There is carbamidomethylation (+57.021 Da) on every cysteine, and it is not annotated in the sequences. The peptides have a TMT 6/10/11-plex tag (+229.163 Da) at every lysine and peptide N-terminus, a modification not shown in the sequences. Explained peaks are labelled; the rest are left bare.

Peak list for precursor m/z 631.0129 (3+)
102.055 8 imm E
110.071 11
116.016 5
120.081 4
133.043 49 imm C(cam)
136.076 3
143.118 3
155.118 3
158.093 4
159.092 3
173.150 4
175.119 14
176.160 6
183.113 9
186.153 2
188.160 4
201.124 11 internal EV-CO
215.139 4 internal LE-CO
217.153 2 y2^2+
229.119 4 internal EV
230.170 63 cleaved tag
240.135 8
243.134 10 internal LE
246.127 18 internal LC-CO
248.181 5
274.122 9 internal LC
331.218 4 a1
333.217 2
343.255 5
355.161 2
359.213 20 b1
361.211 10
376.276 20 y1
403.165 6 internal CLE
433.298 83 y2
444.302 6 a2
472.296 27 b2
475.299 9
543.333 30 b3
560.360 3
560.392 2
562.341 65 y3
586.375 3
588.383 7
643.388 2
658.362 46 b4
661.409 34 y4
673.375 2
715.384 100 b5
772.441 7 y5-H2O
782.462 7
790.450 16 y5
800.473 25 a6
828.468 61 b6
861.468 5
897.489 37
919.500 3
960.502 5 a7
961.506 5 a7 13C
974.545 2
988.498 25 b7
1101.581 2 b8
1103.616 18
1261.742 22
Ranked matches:
  EIADGLCLEVEGK, confident
Modifications: only the fixed ones; Molecular formula: C76[13C]8H141N17[15N]2O27S; Theoretical neutral mass: 1890.0174 Da; Mass error: -0.3 ppm; Matched intensity: 77%; Cleavages seen: 12 of 12; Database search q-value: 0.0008; Protein match: Translationally-controlled tumor protein (TPT1, P13693); Neutral mass: 1890.017 Da

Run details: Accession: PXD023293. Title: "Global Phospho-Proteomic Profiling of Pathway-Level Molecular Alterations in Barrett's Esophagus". The sample originates from Homo sapiens. Experimental condition: material: esophageal biopsy; multiplexed: Barrett's esophagus, paired adjacent normal and non-Barrett's control biopsies. Peptides were produced with trypsin as the protease. Spectra were acquired on Q Exactive HF-X. These are deconvoluted peaks, so an ion of higher charge, the precursor included, can appear at its 1+ m/z.